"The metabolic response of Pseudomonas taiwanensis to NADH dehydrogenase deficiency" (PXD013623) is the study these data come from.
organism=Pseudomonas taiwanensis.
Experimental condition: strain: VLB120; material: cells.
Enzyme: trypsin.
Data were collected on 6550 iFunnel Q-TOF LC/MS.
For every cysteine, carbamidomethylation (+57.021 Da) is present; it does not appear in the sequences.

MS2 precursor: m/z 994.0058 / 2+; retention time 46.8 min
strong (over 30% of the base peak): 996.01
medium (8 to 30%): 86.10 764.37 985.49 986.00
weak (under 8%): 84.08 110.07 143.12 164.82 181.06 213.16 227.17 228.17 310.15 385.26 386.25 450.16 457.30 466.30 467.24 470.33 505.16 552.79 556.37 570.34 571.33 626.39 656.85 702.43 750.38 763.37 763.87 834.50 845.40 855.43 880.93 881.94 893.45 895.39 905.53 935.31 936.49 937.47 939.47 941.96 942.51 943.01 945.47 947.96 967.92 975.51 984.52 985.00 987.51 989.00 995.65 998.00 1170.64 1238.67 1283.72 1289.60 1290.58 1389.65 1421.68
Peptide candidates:
* ILEETYGEFAHAAVAPLR [0.90]
Modifications: none; Precursor mass error: -12.1 ppm; Explained intensity: 19%; Bonds covered: 8 of 17; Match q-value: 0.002; Neutral mass: 1985.997 Da; Order not shown by the fragments: E3-Y6, G7-F9, A13-A15, P16-R18
Marked peaks:
385.26: y3
626.39: y6
834.50: y8
905.53: y9
1238.67: y12
880.93: y16++
937.47: y17++
227.17: b2
1290.58: b11
467.24: b4-H2O
985.00: p-H2O++
985.49: p-NH3++
86.10: imm. L/I
110.07: imm. H